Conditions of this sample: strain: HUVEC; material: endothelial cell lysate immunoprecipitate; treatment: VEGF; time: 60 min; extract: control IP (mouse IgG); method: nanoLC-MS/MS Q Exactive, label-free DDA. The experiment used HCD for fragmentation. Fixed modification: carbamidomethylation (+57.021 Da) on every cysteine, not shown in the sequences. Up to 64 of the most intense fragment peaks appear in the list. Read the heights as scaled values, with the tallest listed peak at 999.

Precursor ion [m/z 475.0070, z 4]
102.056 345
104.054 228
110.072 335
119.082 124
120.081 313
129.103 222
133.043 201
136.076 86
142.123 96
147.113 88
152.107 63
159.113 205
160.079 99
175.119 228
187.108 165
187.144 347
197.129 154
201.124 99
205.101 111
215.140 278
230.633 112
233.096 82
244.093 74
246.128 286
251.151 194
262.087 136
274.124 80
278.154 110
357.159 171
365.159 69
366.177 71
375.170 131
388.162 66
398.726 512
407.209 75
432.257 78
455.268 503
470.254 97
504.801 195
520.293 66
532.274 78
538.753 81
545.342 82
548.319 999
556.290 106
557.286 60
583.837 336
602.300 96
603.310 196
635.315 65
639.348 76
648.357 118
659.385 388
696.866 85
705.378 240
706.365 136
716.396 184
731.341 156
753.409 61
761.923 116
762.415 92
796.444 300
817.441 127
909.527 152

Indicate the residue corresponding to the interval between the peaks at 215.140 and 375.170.
The peaks are 160.030 apart, matching cysteine (C) with carbamidomethylation with residue mass 160.031.

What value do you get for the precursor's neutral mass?
1895.999 Da, i.e. (m/z − 1.00728) × 4.

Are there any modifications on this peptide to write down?
No modifications to list.

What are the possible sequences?
LTCLNEASVLHNLKER
Match confidence: 99%

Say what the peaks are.
102.056 is imm E | 110.072 is imm H | 133.043 is imm C(cam) | 159.113 is int(SV-CO) | 175.119 is y1 | 187.108 is int(SV) | 187.144 is a2 | 197.129 is b2-H2O | 215.140 is b2 | 244.093 is int(NE) | 246.128 is int(CL-CO) | 251.151 is int(LH) | 262.087 is int(TC) | 274.124 is int(CL) | 357.159 is b3-H2O | 375.170 is b3 | 398.726 is y6++ | 432.257 is y3 | 455.268 is y7++ | 504.801 is y8++ | 545.342 is y4 | 548.319 is y9++ | 583.837 is y10++ | 602.300 is b5 | 639.348 is y11-H2O++ | 648.357 is y11++ | 659.385 is y5 | 696.866 is y12-NH3++ | 705.378 is y12++ | 731.341 is b6 | 753.409 is y13-NH3++ | 761.923 is y13++ | 796.444 is y6 | 909.527 is y7